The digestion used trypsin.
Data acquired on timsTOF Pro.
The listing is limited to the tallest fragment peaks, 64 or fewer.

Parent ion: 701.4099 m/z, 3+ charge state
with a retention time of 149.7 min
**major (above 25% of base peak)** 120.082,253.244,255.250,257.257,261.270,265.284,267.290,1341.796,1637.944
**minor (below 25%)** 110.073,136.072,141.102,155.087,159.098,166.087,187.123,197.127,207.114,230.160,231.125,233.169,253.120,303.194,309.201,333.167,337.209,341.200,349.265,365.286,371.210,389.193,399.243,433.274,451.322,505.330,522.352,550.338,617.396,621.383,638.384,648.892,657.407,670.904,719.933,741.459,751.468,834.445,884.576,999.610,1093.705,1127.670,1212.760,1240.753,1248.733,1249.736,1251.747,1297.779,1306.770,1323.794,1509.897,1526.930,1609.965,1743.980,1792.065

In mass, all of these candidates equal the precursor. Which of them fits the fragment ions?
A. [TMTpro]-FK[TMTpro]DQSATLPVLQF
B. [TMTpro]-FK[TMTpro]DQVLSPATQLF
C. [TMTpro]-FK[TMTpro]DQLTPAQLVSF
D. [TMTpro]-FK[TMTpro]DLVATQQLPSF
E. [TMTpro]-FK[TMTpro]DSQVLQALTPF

C: [TMTpro]-FK[TMTpro]DQLTPAQLVSF.

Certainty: confident, 99%
Assignments:
120.08 → Imm-F
166.09 → y1
253.12 → y2
719.93 → b7^2
884.58 → b2
999.61 → b3
1127.67 → b4
1212.76 → a5
1240.75 → b5
1323.79 → b6-H2O
1341.80 → b6
1509.90 → b8
1609.97 → a9
1637.94 → b9